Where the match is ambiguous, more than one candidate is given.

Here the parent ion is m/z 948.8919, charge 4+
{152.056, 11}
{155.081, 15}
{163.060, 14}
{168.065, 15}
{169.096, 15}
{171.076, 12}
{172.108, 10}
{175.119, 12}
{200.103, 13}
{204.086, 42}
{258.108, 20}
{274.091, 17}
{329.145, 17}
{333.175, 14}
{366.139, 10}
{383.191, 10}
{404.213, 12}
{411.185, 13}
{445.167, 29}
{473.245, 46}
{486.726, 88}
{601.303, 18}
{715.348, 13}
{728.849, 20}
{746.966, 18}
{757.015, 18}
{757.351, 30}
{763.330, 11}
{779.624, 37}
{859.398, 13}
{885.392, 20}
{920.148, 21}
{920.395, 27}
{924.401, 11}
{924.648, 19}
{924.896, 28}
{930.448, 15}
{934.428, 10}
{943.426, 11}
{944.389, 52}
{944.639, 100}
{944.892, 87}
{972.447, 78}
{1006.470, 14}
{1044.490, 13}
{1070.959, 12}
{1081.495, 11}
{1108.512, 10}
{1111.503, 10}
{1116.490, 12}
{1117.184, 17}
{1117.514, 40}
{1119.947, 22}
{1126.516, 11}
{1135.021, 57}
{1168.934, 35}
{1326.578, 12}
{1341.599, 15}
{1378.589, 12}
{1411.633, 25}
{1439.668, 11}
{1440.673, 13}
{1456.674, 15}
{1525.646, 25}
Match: QAEVANQETKEDLPAEN(deam)GET(ph)KTEESPAS(ph)DEAGEK, 60%
Measured neutral mass: 3791.538 Da
Assignments: 172.108 a2, 200.103 b2, 258.108 internal-EAG, 329.145 b3, 333.175 y3, 404.213 y4, 411.185 b4-NH3, 728.849 b13++, 779.624 y21+++, 885.392 y9-H3PO4, 924.401 prec-H3PO4++++, 924.648 prec-H3PO4++++ 13C, 924.896 prec-H3PO4++++ 13C2, 944.389 prec-H2O++++, 944.639 prec-NH3++++, 944.892 prec-NH3++++ 13C, 1119.947 y21-H3PO4++, 1168.934 y21++, 1326.578 b12-NH3, 1439.668 b13-NH3, 1440.673 b13-NH3 13C, 1456.674 b13

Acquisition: Proteins were subjected to digestion with trypsin. The technique used to fragment the peptides was HCD.